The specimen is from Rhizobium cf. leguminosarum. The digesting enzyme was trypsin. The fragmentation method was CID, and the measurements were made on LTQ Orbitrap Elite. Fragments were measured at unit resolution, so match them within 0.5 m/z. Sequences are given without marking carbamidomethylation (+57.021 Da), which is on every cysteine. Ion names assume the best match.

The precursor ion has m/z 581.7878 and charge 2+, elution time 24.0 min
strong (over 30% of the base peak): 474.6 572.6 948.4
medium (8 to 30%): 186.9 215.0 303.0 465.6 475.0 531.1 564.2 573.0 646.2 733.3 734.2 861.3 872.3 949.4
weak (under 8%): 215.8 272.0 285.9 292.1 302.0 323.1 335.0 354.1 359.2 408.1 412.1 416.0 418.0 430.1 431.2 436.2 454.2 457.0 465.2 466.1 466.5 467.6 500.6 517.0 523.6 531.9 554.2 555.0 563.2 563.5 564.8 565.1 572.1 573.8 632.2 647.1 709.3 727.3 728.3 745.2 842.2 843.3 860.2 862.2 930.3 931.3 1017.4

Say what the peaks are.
[(303.0, "y2"), (418.0, "y3"), (531.1, "y4"), (646.2, "y5"), (733.3, "y6"), (861.3, "y7"), (948.4, "y8"), (474.6, "y8^2"), (215.0, "b2"), (302.0, "b3"), (430.1, "b4"), (517.0, "b5"), (632.2, "b6"), (745.2, "b7"), (860.2, "b8"), (930.3, "y8-H2O"), (931.3, "y8-NH3"), (465.6, "y8-H2O^2"), (412.1, "b4-H2O"), (727.3, "b7-H2O"), (842.2, "b8-H2O"), (186.9, "a2"), (572.6, "p-H2O^2"), (531.9, "y4 iso1"), (647.1, "y5 iso1"), (734.2, "y6 iso1"), (862.2, "y7 iso1"), (949.4, "y8 iso1")]

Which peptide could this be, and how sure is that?
- TISQSDLDQR	99%

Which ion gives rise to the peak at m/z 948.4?
m/z 948.4, ion y8, the last 8 residues (SQSDLDQR), charge 1+.

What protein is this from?
Efflux transporter periplasmic adaptor subunit (A4A59_02770, A0A154IGW7, Rhizobium leguminosarum), residues 147 to 156; the same sequence is also encoded elsewhere (other genes: 18).

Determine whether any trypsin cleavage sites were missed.
The peptide contains none.